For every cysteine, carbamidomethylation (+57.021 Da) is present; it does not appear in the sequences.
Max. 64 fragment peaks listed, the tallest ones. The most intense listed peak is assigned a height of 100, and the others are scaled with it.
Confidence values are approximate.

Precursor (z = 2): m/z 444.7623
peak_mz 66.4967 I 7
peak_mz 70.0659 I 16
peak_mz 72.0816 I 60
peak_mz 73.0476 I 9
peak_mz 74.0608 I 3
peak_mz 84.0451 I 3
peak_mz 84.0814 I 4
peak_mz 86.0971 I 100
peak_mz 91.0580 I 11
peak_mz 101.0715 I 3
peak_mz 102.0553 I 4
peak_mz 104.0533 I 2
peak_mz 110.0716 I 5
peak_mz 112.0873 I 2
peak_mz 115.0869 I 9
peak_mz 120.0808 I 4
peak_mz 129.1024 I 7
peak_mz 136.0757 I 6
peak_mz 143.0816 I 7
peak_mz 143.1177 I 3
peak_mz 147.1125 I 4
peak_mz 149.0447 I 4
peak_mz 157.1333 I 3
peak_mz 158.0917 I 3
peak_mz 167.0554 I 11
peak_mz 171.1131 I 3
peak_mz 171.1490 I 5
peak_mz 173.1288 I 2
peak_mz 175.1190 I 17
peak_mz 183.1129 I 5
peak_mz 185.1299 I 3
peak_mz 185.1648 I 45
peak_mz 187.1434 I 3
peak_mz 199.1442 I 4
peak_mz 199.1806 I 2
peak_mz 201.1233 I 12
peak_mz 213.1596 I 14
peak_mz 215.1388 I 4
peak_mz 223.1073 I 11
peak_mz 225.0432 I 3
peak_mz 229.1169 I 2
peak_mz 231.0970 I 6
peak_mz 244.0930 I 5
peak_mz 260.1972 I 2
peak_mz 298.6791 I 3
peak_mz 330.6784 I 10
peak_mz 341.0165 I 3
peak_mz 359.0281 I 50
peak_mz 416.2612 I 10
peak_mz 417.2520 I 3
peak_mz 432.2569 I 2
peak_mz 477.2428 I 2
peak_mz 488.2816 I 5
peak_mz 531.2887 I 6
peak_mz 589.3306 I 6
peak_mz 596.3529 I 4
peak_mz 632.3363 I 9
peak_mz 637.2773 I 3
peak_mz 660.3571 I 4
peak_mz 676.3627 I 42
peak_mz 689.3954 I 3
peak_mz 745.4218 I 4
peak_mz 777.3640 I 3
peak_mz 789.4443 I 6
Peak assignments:
86.0971: imm L/I
72.0816: imm V
185.1648: a2
676.3627: y6
175.1190: y1
213.1596: b2
201.1233: LS internal
789.4443: y7
589.3306: y5
488.2816: y4
183.1129: LS-H2O internal
102.0553: imm E
185.1299: AI internal
74.0608: imm T
84.0451: imm E-H2O
158.0917: y1-NH3
157.1333: AI-CO internal
112.0873: imm R-NH3
173.1288: LS-CO internal
Match: VLSTAIER (prob. 0.99)
Calculated mass: 887.5076 Da; Source protein: Thymidine kinase (tdk, Q1D297); Residues: 64-71
Likely co-fragmented peptide: AALTDGAIR (2+), giving b2 143.0816, y4 416.2612, y5 531.2887, y6 632.3363, y7 745.4218

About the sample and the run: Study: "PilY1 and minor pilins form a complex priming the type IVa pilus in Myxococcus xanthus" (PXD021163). The sample was sourced from Myxococcus xanthus DK 1622. Experimental condition: strain: DK1622 derivative. The digestion used trypsin. Data acquired on Q Exactive.